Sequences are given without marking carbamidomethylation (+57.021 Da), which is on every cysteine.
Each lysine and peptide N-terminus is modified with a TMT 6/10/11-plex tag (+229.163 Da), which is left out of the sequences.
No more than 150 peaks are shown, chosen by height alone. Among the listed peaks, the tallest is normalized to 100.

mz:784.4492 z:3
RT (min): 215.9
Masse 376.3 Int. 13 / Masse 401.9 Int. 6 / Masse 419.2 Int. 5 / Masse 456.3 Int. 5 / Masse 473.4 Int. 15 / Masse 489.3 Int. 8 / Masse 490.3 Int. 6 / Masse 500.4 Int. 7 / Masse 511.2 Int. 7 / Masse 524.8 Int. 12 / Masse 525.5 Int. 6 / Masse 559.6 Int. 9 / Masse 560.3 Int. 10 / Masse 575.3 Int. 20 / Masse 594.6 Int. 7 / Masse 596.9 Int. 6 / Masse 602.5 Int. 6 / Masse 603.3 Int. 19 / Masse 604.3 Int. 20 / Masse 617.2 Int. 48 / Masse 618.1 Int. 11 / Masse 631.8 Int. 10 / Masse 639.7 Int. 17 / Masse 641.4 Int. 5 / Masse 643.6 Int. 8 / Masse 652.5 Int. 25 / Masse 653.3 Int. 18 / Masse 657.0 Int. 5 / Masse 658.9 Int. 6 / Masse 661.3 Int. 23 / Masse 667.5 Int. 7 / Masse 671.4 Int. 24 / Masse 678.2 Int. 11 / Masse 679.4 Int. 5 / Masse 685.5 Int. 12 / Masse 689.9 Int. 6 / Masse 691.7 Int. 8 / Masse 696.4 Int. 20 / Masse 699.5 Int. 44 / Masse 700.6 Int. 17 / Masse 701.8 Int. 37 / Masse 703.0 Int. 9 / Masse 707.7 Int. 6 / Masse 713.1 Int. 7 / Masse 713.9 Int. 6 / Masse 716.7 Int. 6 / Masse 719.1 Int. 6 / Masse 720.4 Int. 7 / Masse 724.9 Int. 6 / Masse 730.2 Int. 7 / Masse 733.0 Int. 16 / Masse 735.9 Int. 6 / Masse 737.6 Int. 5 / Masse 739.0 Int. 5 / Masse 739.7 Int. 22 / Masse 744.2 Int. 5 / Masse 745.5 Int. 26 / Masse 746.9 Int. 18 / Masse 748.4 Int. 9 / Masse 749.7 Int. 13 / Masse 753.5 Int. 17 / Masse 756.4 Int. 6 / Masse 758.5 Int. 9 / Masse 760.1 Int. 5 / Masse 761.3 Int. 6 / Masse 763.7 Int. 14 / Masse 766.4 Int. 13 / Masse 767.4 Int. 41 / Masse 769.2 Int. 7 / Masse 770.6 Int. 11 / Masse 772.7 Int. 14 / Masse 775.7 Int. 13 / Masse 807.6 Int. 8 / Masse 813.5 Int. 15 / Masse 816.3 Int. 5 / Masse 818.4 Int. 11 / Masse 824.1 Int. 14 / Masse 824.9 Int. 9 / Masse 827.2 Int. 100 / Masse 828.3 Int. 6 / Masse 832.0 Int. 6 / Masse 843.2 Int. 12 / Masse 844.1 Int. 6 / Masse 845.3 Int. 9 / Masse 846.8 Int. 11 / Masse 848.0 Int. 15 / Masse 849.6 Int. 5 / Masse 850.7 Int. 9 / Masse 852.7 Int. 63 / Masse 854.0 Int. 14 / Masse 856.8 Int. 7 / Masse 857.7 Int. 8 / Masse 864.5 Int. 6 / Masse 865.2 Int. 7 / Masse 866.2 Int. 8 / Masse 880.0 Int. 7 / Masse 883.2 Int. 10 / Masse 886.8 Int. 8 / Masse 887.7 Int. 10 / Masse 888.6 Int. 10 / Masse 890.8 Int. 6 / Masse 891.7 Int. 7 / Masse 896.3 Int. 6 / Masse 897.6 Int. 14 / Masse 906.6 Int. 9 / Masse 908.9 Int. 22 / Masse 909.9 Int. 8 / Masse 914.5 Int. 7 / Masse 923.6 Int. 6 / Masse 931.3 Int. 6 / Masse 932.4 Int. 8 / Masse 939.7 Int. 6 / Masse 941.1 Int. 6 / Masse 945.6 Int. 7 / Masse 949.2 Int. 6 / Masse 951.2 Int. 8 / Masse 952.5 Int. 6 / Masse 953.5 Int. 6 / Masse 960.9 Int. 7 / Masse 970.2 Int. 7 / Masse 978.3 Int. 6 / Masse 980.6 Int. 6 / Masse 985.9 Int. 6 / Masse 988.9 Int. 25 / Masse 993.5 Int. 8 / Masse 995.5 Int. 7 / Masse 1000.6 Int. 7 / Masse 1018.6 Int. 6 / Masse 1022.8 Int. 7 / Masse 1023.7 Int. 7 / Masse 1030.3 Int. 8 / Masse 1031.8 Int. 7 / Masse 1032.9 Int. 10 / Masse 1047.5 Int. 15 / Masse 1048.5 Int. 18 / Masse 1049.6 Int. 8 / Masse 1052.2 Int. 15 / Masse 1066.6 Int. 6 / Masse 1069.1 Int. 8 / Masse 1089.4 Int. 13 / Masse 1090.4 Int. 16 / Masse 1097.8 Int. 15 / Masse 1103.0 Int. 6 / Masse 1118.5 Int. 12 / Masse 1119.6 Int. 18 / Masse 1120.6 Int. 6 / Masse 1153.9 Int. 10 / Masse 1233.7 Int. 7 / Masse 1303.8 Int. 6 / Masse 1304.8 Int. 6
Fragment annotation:
  376.3 y1
  489.3 y2
  602.5 y3
  699.5 y4
  952.5 b6
  604.3 b9++
  753.5 b12++
  827.2 b13++
  988.9 b16++
  696.4 b11++ or a4
Possible identities:
- HVEELDPSALANFPLLK | 99%
Calculated monoisotopic mass: 2350.3302 Da; Precursor error: -1.9 ppm; Explained intensity: 15%; Neutral mass: 2350.326 Da

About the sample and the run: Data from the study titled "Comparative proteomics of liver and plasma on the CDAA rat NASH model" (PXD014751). Origin (species): Rattus norvegicus. The sample: strain: Han Wistar (RjHan:WI); time: 12 weeks on diet; diet: CDAA and CSAA animals mixed in one TMT plex. Protease used: trypsin. MS2 spectra: CID, acquired on Orbitrap Fusion Lumos. The fragment scans are low resolution (about ±0.5 m/z).